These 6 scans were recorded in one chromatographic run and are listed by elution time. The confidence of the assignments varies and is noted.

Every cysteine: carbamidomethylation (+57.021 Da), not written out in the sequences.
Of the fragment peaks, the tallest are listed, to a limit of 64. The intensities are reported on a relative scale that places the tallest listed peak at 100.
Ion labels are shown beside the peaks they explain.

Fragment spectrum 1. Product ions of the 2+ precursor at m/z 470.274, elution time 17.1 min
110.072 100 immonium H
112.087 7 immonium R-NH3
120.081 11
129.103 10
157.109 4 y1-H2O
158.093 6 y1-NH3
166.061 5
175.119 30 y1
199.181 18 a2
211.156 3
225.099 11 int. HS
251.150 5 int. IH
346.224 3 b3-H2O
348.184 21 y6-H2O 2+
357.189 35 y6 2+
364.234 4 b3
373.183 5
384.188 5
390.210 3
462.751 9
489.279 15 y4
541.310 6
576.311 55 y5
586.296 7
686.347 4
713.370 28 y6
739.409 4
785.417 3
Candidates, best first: {"IIHSSVQR": "95%"}

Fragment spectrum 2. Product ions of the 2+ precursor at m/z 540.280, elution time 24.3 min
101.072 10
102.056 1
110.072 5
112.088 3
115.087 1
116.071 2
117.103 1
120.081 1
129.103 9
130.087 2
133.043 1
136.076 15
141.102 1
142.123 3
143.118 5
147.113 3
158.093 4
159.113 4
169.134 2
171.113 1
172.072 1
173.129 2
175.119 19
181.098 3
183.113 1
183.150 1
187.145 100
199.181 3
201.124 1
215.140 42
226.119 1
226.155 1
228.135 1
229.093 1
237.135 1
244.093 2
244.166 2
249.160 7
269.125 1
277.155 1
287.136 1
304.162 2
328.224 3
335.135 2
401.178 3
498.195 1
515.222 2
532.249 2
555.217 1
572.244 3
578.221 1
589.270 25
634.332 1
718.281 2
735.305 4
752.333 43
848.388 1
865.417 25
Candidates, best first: unidentified

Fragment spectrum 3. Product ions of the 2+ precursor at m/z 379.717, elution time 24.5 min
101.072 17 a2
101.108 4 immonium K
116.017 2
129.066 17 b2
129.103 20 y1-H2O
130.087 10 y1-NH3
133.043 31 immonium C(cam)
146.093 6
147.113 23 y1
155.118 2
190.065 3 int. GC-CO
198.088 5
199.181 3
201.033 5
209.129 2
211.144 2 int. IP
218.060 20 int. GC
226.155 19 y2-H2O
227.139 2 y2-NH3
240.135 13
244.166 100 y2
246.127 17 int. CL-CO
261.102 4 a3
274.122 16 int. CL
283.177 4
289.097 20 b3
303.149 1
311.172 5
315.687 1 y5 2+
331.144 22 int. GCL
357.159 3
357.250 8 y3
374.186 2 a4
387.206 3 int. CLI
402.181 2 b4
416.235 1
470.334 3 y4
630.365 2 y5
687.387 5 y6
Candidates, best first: {"AGCLIPK": "95%"}

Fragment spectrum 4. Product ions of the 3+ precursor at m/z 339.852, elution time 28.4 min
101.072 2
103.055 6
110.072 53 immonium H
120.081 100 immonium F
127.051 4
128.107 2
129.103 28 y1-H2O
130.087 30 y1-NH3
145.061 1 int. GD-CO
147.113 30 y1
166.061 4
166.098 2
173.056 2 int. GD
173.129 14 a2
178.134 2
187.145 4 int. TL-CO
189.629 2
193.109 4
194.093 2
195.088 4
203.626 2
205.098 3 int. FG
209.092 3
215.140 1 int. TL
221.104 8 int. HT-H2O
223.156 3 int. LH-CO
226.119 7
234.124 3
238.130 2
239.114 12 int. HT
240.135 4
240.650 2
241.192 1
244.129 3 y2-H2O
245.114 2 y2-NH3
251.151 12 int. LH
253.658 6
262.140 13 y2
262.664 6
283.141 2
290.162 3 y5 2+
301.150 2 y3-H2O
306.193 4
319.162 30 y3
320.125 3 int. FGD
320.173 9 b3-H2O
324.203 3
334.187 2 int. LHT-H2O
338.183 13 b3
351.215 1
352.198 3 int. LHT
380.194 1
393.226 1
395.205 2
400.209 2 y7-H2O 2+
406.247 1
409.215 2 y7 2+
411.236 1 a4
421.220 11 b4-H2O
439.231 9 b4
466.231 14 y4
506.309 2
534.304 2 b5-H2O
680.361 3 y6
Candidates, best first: {"SLHTLFGDK": "99%"}

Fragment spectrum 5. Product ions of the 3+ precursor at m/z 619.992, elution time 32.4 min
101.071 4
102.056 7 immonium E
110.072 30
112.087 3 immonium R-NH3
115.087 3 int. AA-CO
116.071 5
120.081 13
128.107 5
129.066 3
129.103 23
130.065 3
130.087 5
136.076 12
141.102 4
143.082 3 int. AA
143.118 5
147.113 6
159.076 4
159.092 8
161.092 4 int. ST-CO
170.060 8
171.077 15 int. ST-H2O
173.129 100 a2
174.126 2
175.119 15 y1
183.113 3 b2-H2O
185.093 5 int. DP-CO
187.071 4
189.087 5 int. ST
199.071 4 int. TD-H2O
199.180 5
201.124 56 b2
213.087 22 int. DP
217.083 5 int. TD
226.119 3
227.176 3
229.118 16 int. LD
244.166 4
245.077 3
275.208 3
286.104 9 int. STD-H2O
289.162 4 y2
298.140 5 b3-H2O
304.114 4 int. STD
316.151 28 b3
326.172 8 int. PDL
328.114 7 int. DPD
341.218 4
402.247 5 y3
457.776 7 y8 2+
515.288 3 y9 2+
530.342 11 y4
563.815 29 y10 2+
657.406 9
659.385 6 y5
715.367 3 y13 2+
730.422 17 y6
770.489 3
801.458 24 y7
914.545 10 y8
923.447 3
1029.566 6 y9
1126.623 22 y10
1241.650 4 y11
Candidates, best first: {"SLDLSTDPDLAAEKINR": "99%"}

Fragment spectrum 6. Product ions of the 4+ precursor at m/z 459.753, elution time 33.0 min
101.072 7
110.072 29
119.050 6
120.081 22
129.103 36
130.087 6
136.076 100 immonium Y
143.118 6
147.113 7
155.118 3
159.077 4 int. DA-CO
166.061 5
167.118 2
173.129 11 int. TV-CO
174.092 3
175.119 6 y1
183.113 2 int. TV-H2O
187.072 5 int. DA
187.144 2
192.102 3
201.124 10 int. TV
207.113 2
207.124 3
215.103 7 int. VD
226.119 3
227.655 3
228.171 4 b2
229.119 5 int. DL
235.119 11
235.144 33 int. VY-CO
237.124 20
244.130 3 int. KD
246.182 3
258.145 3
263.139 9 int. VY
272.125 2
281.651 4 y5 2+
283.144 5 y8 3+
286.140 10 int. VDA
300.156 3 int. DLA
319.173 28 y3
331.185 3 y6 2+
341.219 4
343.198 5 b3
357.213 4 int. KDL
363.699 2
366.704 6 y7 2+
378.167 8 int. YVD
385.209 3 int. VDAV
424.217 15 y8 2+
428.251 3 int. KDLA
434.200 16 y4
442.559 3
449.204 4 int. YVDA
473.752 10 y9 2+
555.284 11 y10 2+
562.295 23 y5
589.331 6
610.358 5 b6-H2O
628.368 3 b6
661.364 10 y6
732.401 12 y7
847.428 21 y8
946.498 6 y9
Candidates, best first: {"VKDLATVYVDAVKDSGR": "99%"}

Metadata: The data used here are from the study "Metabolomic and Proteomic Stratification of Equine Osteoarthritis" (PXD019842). Sample organism: Equus caballus. Sample conditions: material: synovial fluid; extract: native (no depletion). The enzyme used for digestion was trypsin. Acquired on Q Exactive.